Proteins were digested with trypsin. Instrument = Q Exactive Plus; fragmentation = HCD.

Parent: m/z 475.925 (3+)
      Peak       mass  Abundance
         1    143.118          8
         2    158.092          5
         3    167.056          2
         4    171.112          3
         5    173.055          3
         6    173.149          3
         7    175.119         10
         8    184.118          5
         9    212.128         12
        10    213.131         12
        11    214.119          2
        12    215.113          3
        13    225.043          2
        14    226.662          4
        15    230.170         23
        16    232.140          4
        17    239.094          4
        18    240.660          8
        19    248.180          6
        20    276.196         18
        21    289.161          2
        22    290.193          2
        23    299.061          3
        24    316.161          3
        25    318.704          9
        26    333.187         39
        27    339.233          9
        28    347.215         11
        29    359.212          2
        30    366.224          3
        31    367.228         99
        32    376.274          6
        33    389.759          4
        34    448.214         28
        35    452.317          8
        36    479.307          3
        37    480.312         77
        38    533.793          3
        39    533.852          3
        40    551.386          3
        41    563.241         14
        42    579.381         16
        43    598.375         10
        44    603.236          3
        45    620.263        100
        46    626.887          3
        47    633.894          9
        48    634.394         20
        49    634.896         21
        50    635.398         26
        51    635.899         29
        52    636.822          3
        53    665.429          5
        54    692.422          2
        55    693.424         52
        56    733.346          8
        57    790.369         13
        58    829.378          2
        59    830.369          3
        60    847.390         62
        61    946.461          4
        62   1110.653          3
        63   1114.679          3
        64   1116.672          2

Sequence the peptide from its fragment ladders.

Since the precursor at m/z 475.925 has charge 3+, its neutral mass is 1424.753 Da.

y fragments, read from the C-terminus, starting with one water and one proton (19.018):
y1 175.119: +156.101 = R
y2 232.140: +57.021 = G
y3 333.187: +101.047 = T
y4 448.214: +115.027 = D
y5 563.241: +115.027 = D
y6 620.263: +57.022 = G
y7 733.346: +113.083 = L/I
y8 790.369: +57.023 = G
y9 847.390: +57.021 = G
y10 946.461: +99.071 = V
MH+ exceeds the last y ion by 479.30, corresponding to possibly H + L/I, after taking off the terminal +229.16 (order not shown)

b fragments, read from the N-terminus, starting with one proton (1.007):
b1 367.228: +366.221 = H with the terminal +229.16
b2 480.312: +113.084 = L/I
b3 579.381: +99.069 = V
b? 693.424: +114.043 = maybe N, or G + G

Calculated mass 1424.757 Da; matched peptide [TMT6plex]-HLVGGIGDDTGR. The steps do not tell L from I, so the letters chosen there are not shown by the ladders.

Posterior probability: 99%
Matched peaks: 143.118 int GI-28, 158.092 y1-17, 171.112 int GI, 173.055 int GD, 175.119 y1, 184.118 b1^2, 214.119 int VGG, 215.113 y2-17, 230.170 tag ion, 232.140 y2, 240.660 b2^2, 290.193 b3^2, 316.161 y3-17, 318.704 b4^2, 333.187 y3, 339.233 a1, 347.215 b5^2, 367.228 b1, 448.214 y4, 452.317 a2, 480.312 b2, 551.386 a3, 563.241 y5, 579.381 b3, 603.236 y6-17, 620.263 y6, 665.429 a5, 693.424 b5, 733.346 y7, 790.369 y8, 829.378 y9-18, 830.369 y9-17, 847.390 y9, 946.461 y10